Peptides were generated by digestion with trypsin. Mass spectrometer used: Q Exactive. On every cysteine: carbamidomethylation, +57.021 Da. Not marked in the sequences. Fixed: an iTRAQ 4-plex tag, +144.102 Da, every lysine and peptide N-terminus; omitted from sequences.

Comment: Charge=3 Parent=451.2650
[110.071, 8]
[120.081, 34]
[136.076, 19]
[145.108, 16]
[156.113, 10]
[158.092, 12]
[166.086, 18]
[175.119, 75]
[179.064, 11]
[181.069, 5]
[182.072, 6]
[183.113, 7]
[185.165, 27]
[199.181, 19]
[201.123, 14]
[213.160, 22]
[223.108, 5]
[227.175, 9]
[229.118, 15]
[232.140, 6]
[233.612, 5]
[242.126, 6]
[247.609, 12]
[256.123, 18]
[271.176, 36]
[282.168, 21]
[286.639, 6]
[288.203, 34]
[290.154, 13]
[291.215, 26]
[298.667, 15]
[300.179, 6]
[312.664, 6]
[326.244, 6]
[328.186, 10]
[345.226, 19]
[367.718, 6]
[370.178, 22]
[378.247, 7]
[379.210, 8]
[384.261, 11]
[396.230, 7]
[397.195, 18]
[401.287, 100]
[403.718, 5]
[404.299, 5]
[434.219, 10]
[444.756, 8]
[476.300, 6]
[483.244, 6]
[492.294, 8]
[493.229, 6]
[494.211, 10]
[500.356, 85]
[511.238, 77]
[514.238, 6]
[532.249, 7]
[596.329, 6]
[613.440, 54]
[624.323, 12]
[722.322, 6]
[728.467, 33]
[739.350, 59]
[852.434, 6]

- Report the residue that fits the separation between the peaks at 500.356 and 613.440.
  The gap equals 113.084 and corresponds to leucine or isoleucine (L/I), which has a residue mass of 113.084.

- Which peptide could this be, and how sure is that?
  HN[+0.9840]NLDLVIIR 95%

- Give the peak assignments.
  401.29 [y_3], 500.36 [y_4], 511.24 [b_3], 175.12 [y_1], 739.35 [b_5], 613.44 [y_5], 271.18 [y_2-NH3], 288.20 [y_2], 728.47 [y_6], 185.17 [LV-CO internal], 370.18 [b_5++], 213.16 [LV internal], 282.17 [b_1], 199.18 [II-CO internal], 256.12 [b_3++], 397.20 [b_2], 145.11 [tag ion], 229.12 [LD internal], 201.12 [LD-CO internal], 247.61 [b_3-NH3++], 158.09 [y_1-NH3], 624.32 [b_4], 384.26 [y_3-NH3], 494.21 [b_3-NH3], 328.19 [DLV internal], 227.18 [II internal], 110.07 [imm H], 852.43 [b_6], 722.32 [b_5-NH3], 326.24 [LVI internal], 596.33 [a_4], 483.24 [a_3], 493.23 [b_3-H2O], 312.66 [b_4++]

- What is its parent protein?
  Isocitrate dehydrogenase [NAD] subunit, mitochondrial (Idh3b, Q91VA7), residues 154 to 163.

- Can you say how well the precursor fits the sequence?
  Compared with the calculated m/z (451.2653), the error amounts to -0.7 ppm.

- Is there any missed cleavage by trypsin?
  Zero.

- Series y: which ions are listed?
  y1, y2, y3, y4, y5 and y6.